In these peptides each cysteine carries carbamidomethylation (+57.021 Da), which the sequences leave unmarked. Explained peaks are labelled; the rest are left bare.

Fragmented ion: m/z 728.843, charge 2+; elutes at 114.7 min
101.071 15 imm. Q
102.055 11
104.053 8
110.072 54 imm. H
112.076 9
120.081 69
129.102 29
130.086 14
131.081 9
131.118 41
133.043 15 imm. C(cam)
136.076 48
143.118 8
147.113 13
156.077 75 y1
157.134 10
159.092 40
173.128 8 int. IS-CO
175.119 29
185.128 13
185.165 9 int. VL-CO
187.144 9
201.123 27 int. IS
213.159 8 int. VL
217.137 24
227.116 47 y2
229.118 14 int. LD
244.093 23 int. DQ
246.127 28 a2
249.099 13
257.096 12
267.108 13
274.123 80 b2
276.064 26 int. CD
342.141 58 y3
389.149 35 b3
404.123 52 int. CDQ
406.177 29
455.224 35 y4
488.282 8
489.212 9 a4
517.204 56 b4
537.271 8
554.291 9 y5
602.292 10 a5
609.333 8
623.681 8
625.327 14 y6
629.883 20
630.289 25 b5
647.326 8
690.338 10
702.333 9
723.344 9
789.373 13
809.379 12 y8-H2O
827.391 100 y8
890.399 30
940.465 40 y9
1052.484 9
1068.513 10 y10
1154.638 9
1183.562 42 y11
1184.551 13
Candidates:
1. ICDQISDAVLDAH (0.99)
Modifications: only the fixed ones
Share of listed intensity explained: 61%
Cleavages seen: 10 of 12
Observed mass: 1455.671 Da
Order not shown by the fragments: I1-C2, S6-D7

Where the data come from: Sample organism: Homo sapiens. Conditions of this sample: material: formalin-fixed paraffin-embedded tumor tissue; clinical group: diffuse large B-cell lymphoma; mixed: patient tumor and super-SILAC cell line standard; extract: tryptic peptides, strong anion exchange fractionation. Which fragmentation method? HCD.